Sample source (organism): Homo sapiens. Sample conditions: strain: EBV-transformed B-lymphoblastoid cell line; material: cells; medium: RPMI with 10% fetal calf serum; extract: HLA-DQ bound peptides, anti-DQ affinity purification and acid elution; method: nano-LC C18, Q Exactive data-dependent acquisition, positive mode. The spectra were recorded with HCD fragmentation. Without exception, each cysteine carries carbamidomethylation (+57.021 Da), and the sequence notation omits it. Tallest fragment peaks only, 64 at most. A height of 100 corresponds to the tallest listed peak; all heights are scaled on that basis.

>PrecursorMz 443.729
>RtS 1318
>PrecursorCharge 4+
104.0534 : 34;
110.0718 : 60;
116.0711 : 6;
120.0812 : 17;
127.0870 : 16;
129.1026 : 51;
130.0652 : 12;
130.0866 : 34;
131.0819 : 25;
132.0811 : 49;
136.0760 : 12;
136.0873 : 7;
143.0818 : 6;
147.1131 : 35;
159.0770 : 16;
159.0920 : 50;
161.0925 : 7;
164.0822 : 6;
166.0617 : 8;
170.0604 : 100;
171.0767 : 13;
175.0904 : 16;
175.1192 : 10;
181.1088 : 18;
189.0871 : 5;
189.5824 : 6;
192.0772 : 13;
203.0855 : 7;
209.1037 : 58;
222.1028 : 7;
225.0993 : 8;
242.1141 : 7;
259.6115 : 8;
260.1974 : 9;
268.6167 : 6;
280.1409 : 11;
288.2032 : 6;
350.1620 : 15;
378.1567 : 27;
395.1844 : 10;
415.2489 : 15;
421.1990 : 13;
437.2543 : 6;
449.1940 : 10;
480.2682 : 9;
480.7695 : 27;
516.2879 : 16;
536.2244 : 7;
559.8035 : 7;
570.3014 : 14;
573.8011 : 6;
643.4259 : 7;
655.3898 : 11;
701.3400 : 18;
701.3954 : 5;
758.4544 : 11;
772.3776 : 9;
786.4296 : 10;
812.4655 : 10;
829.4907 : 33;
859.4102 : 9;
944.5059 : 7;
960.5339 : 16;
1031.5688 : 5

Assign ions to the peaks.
{"110.0718": "imm H", "129.1026": "y1-H2O", "159.0920": "imm W", "147.1131": "y1", "104.0534": "imm M", "130.0866": "y1-NH3", "829.4907": "y7", "480.7695": "y8++", "960.5339": "y8", "516.2879": "y9++", "415.2489": "y7++", "280.1409": "AHA internal", "758.4544": "y6", "395.1844": "b3", "812.4655": "y7-NH3", "260.1974": "y2", "559.8035": "y10++", "643.4259": "y5", "1031.5688": "y9", "189.0871": "b3-H2O++"}

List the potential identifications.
{"WAHASTSAMADRINIK": "99%"}

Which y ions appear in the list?
y1, y2, y5, y6, y7, y8, y9 and y10.

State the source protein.
Cathepsin Z (CTSZ, Q9UBR2), residues 93 to 108.